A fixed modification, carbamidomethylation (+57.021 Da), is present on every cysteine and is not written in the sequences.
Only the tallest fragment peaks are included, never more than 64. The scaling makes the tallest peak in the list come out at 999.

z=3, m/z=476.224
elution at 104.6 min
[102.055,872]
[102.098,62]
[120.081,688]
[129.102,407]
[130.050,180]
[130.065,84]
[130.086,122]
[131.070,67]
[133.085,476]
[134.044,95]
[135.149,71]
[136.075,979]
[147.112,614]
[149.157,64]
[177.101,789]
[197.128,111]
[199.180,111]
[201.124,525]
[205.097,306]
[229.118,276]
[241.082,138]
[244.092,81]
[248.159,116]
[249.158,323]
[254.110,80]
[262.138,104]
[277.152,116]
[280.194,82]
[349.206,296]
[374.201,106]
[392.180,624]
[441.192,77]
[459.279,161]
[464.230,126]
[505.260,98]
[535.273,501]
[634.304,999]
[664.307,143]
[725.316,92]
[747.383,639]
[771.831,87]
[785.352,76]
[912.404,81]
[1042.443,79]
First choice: YLDLEEEADTTK
Probability correct: 0.99
Alternatives: none in contention
Mods: none
Molecular formula: C61H95N13O26
Species: Homo sapiens
Precursor neutral mass: 1425.650 Da
Fragment assignments:
[102.055,872] (immonium E)
[102.098,62] (?)
[120.081,688] (?)
[129.102,407] (y1-18)
[130.050,180] (?)
[130.065,84] (?)
[130.086,122] (y1-17)
[131.070,67] (?)
[133.085,476] (?)
[134.044,95] (?)
[135.149,71] (?)
[136.075,979] (immonium Y)
[147.112,614] (y1)
[149.157,64] (?)
[177.101,789] (?)
[197.128,111] (?)
[199.180,111] (?)
[201.124,525] (internal-LD-28)
[205.097,306] (?)
[229.118,276] (internal-LD)
[241.082,138] (?)
[244.092,81] (?)
[248.159,116] (y2)
[249.158,323] (a2)
[254.110,80] (?)
[262.138,104] (?)
[277.152,116] (b2)
[280.194,82] (?)
[349.206,296] (y3)
[374.201,106] (?)
[392.180,624] (b3)
[441.192,77] (?)
[459.279,161] (?)
[464.230,126] (y4)
[505.260,98] (b4)
[535.273,501] (y5)
[634.304,999] (b5)
[664.307,143] (y6)
[725.316,92] (?)
[747.383,639] (?)
[771.831,87] (?)
[785.352,76] (?)
[912.404,81] (?)
[1042.443,79] (?)

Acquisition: The sample was taken from Homo sapiens. Recorded for this sample: material: colorectal tissue, microdissected cells (FFPE); clinical group: normal mucosa. The protein sample was treated with trypsin for digestion. Fragmentation by HCD.